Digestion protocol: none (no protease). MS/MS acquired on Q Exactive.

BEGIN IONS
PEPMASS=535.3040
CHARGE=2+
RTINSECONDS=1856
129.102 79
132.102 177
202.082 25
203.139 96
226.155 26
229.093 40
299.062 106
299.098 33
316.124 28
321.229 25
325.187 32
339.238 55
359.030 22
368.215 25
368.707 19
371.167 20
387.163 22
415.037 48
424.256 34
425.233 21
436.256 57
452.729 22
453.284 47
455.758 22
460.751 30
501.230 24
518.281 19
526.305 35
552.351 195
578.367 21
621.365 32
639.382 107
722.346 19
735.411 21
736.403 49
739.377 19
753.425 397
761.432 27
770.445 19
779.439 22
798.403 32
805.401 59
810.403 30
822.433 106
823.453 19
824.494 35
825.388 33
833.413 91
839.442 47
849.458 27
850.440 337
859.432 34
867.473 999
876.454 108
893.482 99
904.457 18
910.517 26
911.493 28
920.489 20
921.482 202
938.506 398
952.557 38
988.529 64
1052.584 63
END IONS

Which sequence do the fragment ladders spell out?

Converting the precursor at m/z 535.3040 (2+) to neutral mass gives 1068.593 Da.

b ladder, read from the N-terminal end, beginning with a proton (1.007):
b2 226.155: +225.148 = a gap that may be K + P (this step gives no order)
b3 339.238: +113.083 = L/I
b4 453.284: +114.046 = N
b5 552.351: +99.067 = V
b6 639.382: +87.031 = S
b7 753.425: +114.043 = N
b8 867.473: +114.048 = N
b9 938.506: +71.033 = A
Subtract the last b ion from the whole peptide (MH+, less water): 113.08 = L/I

So far the sequence reads [225.148]LNVSNNAL, with masses in place of the unread parts. Read L as L or I.

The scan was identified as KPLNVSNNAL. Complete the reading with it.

- KP: calculated 225.148, observed 225.148
Its calculated mass is 1068.593 Da, and the precursor gives 1068.593.

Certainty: 0.99
Peak labels: {"y1": 132.10, "y2": 203.14, "b2": 226.16, "b3": 339.24, "b4": 453.28, "b5": 552.35, "b6": 639.38, "b7": 753.43, "b8": 867.47, "b9": 938.51, "y5-NH3": 501.23, "b3-H2O": 321.23, "b4-NH3": 436.26, "b7-H2O": 735.41, "b7-NH3": 736.40, "b7-H2O²⁺": 368.22, "b7-NH3²⁺": 368.71, "b8-H2O": 849.46, "b8-NH3": 850.44, "b8-H2O²⁺": 425.23, "b9-H2O": 920.49, "b9-NH3": 921.48, "b9-H2O²⁺": 460.75, "a9": 910.52, "int SN": 202.08, "int NN": 229.09, "int SNN": 316.12, "int PLN": 325.19, "int SNNA": 387.16, "int PLNV": 424.26}